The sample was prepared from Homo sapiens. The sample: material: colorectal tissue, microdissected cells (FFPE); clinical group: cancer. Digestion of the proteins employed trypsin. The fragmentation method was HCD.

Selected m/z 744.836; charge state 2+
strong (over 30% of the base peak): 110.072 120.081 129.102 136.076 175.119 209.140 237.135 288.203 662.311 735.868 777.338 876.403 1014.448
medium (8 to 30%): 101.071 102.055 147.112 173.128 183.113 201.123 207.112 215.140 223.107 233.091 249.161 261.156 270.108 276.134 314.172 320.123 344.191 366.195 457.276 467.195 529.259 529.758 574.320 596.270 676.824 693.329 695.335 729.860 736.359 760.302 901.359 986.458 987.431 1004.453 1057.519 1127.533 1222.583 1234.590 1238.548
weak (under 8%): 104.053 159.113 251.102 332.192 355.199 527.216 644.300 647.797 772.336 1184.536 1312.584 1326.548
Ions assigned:
imm. Q: 101.071
imm. F: 120.081
imm. Y: 136.076
y1: 175.119
a2: 223.107
b2-H2O: 233.091
b2: 251.102
internal-FQ: 276.134
y2: 288.203
b3-H2O: 320.123
b4-H2O: 467.195
y6-H2O: 644.300
y6: 662.311
y7-NH3: 760.302
y7: 777.338
y8: 876.403
y9-H2O: 986.458
y9-NH3: 987.431
y9: 1004.453
y11: 1238.548
Top candidate: YSSFQVN(deam)GSDDIR
Reliability: near certain
PTMs: deamidation on N7
Explained intensity: 45%
Bonds covered: 7 of 12
Protein match: PAN2-PAN3 deadenylation complex catalytic subunit PAN2 (PAN2, Q504Q3)
Position in protein: 108-120
Species: Homo sapiens
Precursor neutral mass: 1487.657 Da